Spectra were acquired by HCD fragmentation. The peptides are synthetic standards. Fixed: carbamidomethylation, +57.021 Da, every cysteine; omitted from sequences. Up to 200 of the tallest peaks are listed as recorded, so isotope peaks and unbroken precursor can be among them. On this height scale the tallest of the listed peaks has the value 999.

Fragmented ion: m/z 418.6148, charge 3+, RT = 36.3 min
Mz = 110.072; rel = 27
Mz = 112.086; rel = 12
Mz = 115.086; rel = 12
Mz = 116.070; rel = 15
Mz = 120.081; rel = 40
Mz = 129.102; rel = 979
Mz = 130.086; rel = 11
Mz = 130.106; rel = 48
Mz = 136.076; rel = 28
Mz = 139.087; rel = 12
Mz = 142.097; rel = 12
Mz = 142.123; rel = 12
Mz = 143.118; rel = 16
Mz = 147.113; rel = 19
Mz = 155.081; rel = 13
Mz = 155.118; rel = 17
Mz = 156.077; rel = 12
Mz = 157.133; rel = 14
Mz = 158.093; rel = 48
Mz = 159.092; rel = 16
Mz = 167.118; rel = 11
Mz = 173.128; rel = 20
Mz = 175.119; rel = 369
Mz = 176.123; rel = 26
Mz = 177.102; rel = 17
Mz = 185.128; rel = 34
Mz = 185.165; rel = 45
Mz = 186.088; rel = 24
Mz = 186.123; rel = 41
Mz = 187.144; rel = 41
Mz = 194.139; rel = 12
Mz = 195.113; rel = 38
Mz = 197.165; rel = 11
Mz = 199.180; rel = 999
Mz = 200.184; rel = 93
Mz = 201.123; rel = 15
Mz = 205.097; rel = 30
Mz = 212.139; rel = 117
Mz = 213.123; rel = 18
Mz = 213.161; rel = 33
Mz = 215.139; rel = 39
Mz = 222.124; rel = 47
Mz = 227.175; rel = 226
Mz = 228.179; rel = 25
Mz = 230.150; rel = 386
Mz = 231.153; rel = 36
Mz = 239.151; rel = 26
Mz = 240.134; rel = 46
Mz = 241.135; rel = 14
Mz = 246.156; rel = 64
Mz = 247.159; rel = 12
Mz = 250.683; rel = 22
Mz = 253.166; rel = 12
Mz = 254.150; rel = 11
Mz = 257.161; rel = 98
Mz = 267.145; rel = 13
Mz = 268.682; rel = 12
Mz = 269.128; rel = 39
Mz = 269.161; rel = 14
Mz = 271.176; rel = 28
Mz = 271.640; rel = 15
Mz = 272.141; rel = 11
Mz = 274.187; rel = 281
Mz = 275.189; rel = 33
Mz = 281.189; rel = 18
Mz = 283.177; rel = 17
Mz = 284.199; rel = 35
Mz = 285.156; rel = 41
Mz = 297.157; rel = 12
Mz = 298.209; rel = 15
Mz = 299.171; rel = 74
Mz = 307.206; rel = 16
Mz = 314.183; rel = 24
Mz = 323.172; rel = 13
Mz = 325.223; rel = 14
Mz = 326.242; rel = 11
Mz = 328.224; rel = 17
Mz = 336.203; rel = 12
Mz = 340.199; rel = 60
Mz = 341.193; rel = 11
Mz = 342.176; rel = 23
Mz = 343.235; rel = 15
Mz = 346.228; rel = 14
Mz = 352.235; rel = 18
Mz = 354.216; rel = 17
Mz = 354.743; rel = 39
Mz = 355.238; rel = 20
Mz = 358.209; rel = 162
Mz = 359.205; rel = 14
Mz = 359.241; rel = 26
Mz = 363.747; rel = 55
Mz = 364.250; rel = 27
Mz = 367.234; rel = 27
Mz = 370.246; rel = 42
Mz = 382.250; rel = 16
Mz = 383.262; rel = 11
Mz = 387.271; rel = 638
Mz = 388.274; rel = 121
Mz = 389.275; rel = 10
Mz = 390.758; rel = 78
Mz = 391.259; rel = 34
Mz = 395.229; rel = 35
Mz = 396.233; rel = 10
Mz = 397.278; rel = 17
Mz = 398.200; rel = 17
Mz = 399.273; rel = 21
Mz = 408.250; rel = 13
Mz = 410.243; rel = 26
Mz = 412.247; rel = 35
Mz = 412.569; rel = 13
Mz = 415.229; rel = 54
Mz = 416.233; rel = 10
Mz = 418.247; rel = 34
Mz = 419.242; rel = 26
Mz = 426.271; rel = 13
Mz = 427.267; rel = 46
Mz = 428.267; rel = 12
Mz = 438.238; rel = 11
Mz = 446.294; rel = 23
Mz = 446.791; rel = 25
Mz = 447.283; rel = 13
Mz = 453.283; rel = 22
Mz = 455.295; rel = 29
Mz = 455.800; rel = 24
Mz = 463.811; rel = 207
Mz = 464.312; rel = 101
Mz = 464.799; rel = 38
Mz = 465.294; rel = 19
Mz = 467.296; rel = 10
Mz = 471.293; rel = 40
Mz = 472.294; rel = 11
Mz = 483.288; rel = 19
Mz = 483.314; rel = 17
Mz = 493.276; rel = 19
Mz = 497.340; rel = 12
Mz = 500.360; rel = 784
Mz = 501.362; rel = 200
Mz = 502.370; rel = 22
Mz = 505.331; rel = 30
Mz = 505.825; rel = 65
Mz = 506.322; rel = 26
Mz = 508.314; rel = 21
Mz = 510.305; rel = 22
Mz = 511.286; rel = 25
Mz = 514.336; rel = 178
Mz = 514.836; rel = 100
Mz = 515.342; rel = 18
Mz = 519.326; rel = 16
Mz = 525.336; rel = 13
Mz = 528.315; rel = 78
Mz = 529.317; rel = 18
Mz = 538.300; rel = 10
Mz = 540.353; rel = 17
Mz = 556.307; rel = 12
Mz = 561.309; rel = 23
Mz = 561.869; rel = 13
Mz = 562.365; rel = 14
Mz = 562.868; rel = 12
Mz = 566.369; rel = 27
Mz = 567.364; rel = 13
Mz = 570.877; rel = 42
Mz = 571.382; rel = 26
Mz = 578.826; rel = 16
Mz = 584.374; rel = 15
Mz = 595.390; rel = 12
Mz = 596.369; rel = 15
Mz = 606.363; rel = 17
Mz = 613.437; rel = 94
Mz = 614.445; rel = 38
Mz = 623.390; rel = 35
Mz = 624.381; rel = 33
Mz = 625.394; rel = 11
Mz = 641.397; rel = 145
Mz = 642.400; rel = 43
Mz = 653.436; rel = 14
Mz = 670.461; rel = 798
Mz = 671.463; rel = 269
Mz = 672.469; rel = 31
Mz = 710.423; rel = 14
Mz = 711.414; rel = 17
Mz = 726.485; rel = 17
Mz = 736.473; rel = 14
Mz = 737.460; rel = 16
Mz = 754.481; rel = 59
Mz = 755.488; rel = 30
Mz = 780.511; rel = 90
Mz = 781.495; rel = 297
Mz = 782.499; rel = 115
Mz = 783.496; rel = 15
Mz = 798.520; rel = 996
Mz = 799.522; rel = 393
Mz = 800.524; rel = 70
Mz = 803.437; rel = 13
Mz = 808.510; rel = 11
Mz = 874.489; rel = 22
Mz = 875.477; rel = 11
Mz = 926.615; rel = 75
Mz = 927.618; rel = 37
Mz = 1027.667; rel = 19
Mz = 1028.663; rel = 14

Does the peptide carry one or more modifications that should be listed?
The answer is no.

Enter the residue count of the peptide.
Number of residues: 11.

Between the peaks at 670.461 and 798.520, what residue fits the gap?
They sit 128.059 apart, and that matches glutamine (Q) (residue mass 128.059).

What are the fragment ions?
175.12 -> y1, 274.19 -> y2, 387.27 -> y3, 194.14 -> y3++, 500.36 -> y4, 250.68 -> y4++, 613.44 -> y5, 670.46 -> y6, 798.52 -> y7, 926.62 -> y8, 463.81 -> y8++, 1027.67 -> y9, 514.34 -> y9++, 570.88 -> y10++, 227.18 -> b2, 328.22 -> b3, 584.37 -> b5, 641.40 -> b6, 754.48 -> b7, 158.09 -> y1-NH3, 257.16 -> y2-NH3, 370.25 -> y3-NH3, 653.44 -> y6-NH3, 781.50 -> y7-NH3, 455.30 -> y8-NH3++, 505.33 -> y9-H2O++, 505.83 -> y9-NH3++, 561.87 -> y10-H2O++, 562.37 -> y10-NH3++, 566.37 -> b5-H2O, 623.39 -> b6-H2O, 736.47 -> b7-H2O, 737.46 -> b7-NH3, 199.18 -> a2, 726.49 -> a7, 185.17 -> int. LV-CO, 186.09 -> int. QG, 187.14 -> int. IT-CO, 212.14 -> int. TK-H2O, 213.16 -> int. LV, 215.14 -> int. IT, 230.15 -> int. TK, 284.20 -> int. GIL, 299.17 -> int. QGI, 314.18 -> int. KQG, 325.22 -> int. ITK-H2O, 326.24 -> int. LLV, 340.20 -> int. TKQ-H2O, 343.24 -> int. ITK, 358.21 -> int. TKQ, 397.28 -> int. GILL, 415.23 -> int. TKQG, 427.27 -> int. KQGI, 471.29 -> int. ITKQ, 112.09 -> immonium R-NH3, 176.12 -> y1 13C, 200.18 -> a2 13C, 228.18 -> b2 13C, 231.15 -> int. TK 13C, 275.19 -> y2 13C, 388.27 -> y3 13C, 389.28 -> y3 13C2, 416.23 -> int. TKQG 13C, 428.27 -> int. KQGI 13C, 455.80 -> y8-NH3++ 13C, 464.31 -> y8++ 13C, 472.29 -> int. ITKQ 13C, 501.36 -> y4 13C, 502.37 -> y4 13C2, 506.32 -> y9-NH3++ 13C, 514.84 -> y9++ 13C, 515.34 -> y9++ 13C2, 562.87 -> y10-NH3++ 13C, 571.38 -> y10++ 13C, 614.45 -> y5 13C, 642.40 -> b6 13C, 671.46 -> y6 13C, 672.47 -> y6 13C2, 755.49 -> b7 13C, 782.50 -> y7-NH3 13C, 783.50 -> y7-NH3 13C2, 799.52 -> y7 13C, 800.52 -> y7 13C2, 927.62 -> y8 13C, 1028.66 -> y9 13C

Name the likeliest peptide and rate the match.
LITKQGILLVR (prob. 0.99)

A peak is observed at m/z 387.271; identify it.
The signal at m/z 387.271 corresponds to y3, namely the last 3 residues (LVR), charge 1+.

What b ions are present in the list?
b2, b3, b5, b6 and b7.

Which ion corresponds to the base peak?
The signal at m/z 199.180 is annotated a2: the first 2 residues (LI), charge 1+, minus CO.